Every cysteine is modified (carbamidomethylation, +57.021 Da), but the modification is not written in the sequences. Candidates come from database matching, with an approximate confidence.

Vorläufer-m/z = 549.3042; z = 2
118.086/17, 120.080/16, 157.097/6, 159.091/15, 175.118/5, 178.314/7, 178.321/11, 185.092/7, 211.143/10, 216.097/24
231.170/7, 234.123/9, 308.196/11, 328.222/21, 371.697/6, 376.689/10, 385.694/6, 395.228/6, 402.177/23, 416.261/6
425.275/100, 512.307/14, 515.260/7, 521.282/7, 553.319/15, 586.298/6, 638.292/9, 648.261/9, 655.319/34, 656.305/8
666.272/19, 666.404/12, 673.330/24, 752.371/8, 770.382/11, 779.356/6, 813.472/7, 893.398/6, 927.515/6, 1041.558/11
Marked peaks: 118.09 is y1, 157.10 is internal SP-28, 159.09 is W immonium, 185.09 is internal SP, 211.14 is internal PL, 216.10 is b2, 231.17 is y2, 308.20 is internal PPL, 328.22 is y3, 395.23 is internal SPPL, 402.18 is b3, 425.28 is y4, 512.31 is y5, 515.26 is b4, 586.30 is b5, 655.32 is b6-18, 656.31 is b6-17, 673.33 is b6, 752.37 is b7-18, 770.38 is b7
Best hit: TNWLASPPLV
ID confidence: very strong
Also possible: n/a
Calculated mass: 1096.5917 Da
Error: +2.0 ppm
Backbone bonds with an ion: 8 of 9
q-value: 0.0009
Peptide ends: one end was not made by the enzyme
Residues whose order the peaks leave open: T1-N2

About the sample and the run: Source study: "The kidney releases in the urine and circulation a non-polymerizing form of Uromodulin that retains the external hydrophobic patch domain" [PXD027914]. The sample: organism: Homo sapiens; method: Orbitrap Fusion Lumos, trypsin digest, EThcD. Enzyme: trypsin. Which fragmentation method? HCD.